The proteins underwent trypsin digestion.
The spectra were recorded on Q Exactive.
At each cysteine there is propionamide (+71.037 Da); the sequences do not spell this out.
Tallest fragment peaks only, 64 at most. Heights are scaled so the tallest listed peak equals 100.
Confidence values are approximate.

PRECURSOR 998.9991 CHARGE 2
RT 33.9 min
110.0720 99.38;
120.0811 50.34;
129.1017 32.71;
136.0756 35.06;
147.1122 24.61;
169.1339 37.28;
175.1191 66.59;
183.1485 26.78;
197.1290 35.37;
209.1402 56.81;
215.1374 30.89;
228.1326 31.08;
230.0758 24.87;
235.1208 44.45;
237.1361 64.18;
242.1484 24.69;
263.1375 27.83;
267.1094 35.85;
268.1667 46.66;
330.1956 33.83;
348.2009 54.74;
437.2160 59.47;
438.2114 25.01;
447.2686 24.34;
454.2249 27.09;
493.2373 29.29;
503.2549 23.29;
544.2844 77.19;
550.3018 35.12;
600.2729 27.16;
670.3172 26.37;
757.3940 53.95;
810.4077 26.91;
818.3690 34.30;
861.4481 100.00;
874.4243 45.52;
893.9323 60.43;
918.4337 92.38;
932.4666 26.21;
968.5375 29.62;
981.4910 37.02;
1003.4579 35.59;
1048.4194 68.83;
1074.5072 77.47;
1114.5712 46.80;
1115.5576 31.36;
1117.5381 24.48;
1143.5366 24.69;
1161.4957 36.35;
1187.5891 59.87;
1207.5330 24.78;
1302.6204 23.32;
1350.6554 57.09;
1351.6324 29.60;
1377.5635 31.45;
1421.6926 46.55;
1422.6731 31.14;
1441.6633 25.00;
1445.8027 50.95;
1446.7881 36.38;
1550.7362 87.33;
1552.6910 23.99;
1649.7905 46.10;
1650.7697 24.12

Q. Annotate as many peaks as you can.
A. 175.1191 -> y1, 544.2844 -> y6, 874.4243 -> y9, 1003.4579 -> y10, 1074.5072 -> y11, 1187.5891 -> y12, 1350.6554 -> y13, 1421.6926 -> y14, 1649.7905 -> y16, 893.9323 -> y17(2+), 348.2009 -> b3, 447.2686 -> b4, 810.4077 -> b7, 1550.7362 -> b14, 493.2373 -> y10-H2O(2+), 330.1956 -> b3-H2O, 183.1485 -> a2, 437.2160 -> HVEA internal, 110.0720 -> Imm-H, 136.0756 -> Imm-Y

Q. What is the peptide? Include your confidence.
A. LPHVEAYIAEGCVPGGTGR (confidence 99%)